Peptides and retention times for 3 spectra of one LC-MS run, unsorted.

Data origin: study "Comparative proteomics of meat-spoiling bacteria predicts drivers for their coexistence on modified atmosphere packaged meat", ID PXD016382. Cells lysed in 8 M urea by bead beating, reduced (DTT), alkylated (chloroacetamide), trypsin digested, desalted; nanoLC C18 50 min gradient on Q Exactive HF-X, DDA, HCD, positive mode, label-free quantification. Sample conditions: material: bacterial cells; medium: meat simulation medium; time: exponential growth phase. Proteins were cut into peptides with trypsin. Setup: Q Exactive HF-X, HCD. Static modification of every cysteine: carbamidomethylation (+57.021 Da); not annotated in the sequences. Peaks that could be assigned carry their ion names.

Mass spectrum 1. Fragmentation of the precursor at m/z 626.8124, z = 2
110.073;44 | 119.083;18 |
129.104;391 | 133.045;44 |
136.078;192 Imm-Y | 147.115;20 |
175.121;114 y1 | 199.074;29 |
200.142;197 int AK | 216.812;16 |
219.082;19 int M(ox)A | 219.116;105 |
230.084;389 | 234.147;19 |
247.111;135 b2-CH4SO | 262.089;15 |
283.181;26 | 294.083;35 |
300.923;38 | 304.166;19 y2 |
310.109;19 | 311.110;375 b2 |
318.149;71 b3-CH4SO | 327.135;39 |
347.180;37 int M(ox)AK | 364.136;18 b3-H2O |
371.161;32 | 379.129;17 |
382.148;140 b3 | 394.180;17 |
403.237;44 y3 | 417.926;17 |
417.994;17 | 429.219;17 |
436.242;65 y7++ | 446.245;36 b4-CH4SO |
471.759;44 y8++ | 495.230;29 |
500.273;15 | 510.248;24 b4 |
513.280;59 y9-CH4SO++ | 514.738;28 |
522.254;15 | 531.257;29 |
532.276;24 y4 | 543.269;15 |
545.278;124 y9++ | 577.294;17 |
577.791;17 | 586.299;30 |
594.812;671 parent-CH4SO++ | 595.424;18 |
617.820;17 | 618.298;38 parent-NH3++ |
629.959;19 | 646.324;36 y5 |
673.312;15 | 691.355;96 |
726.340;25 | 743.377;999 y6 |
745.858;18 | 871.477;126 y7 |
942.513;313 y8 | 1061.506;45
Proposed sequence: YM(ox)AKPNEVER, confident, 99%
tR = 25.7 min

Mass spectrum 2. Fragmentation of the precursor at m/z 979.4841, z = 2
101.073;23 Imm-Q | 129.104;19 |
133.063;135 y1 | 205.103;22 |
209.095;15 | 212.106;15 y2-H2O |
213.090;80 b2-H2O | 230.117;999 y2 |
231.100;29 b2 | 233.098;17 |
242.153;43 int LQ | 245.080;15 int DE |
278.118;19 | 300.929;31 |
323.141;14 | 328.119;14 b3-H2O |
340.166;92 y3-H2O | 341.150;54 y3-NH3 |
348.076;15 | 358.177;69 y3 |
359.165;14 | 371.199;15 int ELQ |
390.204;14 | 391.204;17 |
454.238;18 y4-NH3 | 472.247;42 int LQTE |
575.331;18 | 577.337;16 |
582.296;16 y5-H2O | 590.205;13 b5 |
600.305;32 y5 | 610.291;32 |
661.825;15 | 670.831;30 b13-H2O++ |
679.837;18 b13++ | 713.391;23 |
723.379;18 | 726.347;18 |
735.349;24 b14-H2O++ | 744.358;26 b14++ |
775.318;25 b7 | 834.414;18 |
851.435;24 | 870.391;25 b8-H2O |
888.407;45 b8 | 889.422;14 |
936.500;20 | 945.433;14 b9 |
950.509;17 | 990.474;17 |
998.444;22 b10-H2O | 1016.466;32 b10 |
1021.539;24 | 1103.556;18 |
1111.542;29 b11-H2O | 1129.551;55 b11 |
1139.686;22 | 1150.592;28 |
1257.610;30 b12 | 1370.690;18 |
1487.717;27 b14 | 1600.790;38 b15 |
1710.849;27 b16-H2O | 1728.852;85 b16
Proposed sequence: ETDEDGKLGALQTELQPN, confident, 99%
tR = 44.6 min

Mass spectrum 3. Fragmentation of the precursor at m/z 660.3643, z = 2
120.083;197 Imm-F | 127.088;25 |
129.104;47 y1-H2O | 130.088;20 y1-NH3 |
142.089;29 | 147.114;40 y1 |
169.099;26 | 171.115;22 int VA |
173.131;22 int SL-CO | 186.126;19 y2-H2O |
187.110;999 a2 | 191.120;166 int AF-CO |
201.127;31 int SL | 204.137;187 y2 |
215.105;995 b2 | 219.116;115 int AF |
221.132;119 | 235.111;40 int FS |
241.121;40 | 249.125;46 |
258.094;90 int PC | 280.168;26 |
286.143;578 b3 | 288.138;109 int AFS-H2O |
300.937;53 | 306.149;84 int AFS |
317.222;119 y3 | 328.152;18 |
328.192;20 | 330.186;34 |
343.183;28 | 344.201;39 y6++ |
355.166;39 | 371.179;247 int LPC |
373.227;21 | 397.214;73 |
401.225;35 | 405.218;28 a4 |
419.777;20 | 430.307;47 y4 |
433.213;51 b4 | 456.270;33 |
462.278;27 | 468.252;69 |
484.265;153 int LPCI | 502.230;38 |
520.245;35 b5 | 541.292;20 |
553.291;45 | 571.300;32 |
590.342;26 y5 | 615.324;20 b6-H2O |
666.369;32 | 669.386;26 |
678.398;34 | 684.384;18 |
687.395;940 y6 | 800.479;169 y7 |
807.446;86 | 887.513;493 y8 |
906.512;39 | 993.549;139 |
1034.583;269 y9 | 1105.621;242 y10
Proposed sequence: DVAFSLPCIIGK, confident, 99%
tR = 59.9 min